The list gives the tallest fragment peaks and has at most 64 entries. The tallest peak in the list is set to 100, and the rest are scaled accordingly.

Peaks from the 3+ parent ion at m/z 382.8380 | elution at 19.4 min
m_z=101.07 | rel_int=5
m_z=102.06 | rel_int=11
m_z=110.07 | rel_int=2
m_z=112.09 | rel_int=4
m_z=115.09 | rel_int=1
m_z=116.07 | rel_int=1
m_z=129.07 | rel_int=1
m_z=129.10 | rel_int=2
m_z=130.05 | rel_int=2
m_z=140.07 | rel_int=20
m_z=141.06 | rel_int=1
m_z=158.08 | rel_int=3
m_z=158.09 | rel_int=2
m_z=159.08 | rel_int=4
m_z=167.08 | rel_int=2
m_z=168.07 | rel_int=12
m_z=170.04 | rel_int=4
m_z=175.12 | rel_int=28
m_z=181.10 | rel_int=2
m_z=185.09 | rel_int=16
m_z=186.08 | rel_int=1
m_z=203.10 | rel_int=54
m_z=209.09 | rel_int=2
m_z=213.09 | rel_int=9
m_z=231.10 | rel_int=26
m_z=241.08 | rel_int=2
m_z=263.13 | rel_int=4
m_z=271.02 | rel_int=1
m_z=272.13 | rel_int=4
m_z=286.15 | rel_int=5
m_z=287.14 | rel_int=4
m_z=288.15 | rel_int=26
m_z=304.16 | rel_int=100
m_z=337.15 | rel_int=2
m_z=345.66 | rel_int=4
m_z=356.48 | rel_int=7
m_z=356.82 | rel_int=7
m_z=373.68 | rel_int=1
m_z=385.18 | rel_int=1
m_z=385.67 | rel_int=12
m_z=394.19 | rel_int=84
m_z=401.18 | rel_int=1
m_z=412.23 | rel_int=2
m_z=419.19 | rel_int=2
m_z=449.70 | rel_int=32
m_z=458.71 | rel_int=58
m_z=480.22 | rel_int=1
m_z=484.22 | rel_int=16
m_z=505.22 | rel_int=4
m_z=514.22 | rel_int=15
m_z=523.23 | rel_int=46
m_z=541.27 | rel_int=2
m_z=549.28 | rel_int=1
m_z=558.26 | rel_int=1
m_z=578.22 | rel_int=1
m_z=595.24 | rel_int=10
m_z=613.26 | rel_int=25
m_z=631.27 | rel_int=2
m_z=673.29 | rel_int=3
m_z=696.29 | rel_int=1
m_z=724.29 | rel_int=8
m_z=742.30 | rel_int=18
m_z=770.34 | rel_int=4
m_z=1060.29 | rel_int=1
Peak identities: 102.06 = imm E; 112.09 = imm R-NH3; 158.09 = y1-NH3; 175.12 = y1; 203.10 = a2; 213.09 = b2-H2O; 231.10 = b2; 263.13 = y6+++; 272.13 = internal-DR; 286.15 = y2-H2O; 287.14 = y2-NH3; 288.15 = y4++; 304.16 = y2; 337.15 = y5-NH3++; 345.66 = y5++; 385.18 = y6-H2O++; 385.67 = y6-NH3++; 394.19 = y6++; 401.18 = y3-H2O; 419.19 = y3; 449.70 = y7-H2O++; 458.71 = y7++; 484.22 = internal-PDRD; 514.22 = y8-H2O++; 523.23 = y8++; 558.26 = y4-NH3; 613.26 = internal-PDRDE; 673.29 = y5-NH3; 770.34 = y6-NH3
Candidate: TEEPDRDER
ID confidence: 0.99
Elemental formula: C44H71N15O21
Error: -2.4 ppm
Protein match: Luc7-like protein 3 (LUC7L3, O95232)
Organism: Homo sapiens
Neutral mass: 1145.492 Da

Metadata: The sample derives from Homo sapiens. The sample: material: colorectal tissue, microdissected cells (FFPE); clinical group: adenoma. The sample was digested using trypsin. Fragmentation was carried out by HCD.